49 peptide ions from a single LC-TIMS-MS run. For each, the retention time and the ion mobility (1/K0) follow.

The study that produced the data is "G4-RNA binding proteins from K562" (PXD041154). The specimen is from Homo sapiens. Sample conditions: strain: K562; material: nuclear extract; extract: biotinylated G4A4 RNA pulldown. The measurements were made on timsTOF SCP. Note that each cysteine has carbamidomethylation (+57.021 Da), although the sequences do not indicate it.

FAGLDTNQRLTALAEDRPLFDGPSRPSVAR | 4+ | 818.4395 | 30.2 min | 1.008
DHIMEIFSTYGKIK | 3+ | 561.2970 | 30.9 min | 0.849
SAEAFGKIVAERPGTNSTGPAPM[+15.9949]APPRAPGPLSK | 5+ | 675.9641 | 21.0 min | 0.989
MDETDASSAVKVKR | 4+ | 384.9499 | 11.9 min | 0.700
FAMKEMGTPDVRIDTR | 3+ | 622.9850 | 22.3 min | 0.909
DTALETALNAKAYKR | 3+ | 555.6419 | 21.3 min | 0.834
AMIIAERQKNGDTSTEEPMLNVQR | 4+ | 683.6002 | 20.7 min | 0.920
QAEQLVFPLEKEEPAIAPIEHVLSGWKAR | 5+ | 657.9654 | 41.0 min | 0.918
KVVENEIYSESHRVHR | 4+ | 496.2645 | 12.8 min | 0.749
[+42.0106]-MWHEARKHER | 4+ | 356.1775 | 10.6 min | 0.646
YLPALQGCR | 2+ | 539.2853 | 20.7 min | 0.851
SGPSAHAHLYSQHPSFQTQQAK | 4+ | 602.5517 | 13.2 min | 0.891
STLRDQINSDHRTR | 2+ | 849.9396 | 9.9 min | 1.019
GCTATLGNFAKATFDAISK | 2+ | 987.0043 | 37.3 min | 1.208
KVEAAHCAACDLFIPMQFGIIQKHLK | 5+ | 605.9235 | 32.0 min | 0.870
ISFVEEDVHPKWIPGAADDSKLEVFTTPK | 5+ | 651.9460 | 32.0 min | 0.964
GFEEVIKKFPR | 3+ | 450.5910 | 25.4 min | 0.713
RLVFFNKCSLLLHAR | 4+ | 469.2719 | 25.4 min | 0.767
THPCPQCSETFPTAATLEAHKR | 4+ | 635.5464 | 17.4 min | 0.898
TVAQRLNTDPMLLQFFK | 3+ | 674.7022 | 38.7 min | 0.855
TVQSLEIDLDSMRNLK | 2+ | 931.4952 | 33.1 min | 1.206
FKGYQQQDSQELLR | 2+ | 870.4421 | 18.9 min | 1.104
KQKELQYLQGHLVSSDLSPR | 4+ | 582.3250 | 21.6 min | 0.909
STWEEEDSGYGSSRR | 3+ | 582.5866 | 15.3 min | 0.858
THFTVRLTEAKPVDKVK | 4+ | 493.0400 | 14.6 min | 0.811
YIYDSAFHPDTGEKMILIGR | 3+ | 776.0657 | 30.3 min | 0.960
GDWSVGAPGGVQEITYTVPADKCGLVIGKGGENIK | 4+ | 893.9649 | 30.5 min | 1.101
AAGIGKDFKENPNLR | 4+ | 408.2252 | 15.1 min | 0.736
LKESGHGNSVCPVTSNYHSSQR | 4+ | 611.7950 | 9.8 min | 0.879
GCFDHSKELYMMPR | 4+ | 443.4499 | 21.7 min | 0.752
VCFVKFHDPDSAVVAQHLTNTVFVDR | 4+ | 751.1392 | 31.0 min | 1.017
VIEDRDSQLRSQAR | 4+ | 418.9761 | 10.0 min | 0.752
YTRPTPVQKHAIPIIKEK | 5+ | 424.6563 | 13.3 min | 0.759
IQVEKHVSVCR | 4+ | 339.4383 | 10.6 min | 0.686
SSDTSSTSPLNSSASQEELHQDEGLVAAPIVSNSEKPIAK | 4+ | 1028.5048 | 28.4 min | 1.174
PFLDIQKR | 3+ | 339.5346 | 19.2 min | 0.701
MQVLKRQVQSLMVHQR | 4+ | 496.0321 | 18.3 min | 0.768
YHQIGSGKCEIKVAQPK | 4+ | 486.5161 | 12.3 min | 0.836
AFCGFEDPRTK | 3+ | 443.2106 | 19.0 min | 0.732
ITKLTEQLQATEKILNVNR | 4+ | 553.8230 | 30.4 min | 0.782
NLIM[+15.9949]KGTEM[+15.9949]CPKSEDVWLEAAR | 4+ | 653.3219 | 24.2 min | 0.898
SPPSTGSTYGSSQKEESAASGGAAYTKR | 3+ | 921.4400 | 12.9 min | 1.099
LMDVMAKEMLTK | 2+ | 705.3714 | 26.6 min | 1.012
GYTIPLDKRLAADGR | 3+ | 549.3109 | 20.1 min | 0.838
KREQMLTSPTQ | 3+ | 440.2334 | 11.8 min | 0.708
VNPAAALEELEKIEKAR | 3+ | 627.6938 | 34.3 min | 0.889
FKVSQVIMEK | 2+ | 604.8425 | 21.4 min | 0.927
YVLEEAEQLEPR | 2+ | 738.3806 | 28.3 min | 1.008
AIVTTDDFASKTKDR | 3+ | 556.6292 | 15.5 min | 0.846